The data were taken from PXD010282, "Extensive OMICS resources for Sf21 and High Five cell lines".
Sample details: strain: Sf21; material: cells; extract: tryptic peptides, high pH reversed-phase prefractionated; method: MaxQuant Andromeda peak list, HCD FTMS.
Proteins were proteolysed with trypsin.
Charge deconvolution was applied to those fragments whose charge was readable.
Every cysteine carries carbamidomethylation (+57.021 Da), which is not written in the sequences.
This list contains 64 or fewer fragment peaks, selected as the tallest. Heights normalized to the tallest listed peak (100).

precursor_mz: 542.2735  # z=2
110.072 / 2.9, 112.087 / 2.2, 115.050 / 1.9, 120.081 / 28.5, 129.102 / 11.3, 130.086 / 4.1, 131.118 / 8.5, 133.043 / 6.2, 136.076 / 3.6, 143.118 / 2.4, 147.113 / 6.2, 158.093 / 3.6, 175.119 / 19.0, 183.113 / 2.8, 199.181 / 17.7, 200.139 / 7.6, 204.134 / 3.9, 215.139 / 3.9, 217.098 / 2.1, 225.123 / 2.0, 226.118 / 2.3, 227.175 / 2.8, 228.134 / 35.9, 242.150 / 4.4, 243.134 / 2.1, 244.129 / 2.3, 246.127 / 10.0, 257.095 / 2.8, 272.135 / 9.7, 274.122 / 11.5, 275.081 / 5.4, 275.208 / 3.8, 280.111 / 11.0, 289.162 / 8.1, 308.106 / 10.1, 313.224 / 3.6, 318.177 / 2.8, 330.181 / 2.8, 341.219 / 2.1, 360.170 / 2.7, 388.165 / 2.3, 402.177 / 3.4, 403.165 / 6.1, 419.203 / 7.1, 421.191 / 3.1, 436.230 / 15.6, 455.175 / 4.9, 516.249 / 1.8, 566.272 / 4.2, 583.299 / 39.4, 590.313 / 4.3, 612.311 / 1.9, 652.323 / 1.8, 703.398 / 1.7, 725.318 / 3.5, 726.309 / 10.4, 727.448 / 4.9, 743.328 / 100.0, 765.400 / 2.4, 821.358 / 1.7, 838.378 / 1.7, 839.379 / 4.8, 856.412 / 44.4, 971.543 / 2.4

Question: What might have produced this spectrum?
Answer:
#1 GGIICFFNR - very strong

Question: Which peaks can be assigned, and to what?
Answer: 112.087: immonium R-NH3, 115.050: b2, 120.081: immonium F, 133.043: immonium C(cam), 158.093: y1-NH3, 175.119: y1, 199.181: int II-CO, 200.139: a3, 227.175: int II, 228.134: b3, 246.127: int IC-CO, 272.135: y2-NH3, 274.122: int IC, 280.111: int CF-CO, 289.162: y2, 308.106: int CF, 313.224: a4, 341.219: b4, 419.203: y3-NH3, 421.191: int ICF, 436.230: y3, 455.175: int CFF, 566.272: y4-NH3, 583.299: y4, 726.309: y5-NH3, 743.328: y5, 856.412: y6

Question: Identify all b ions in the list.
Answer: b2, b3 and b4.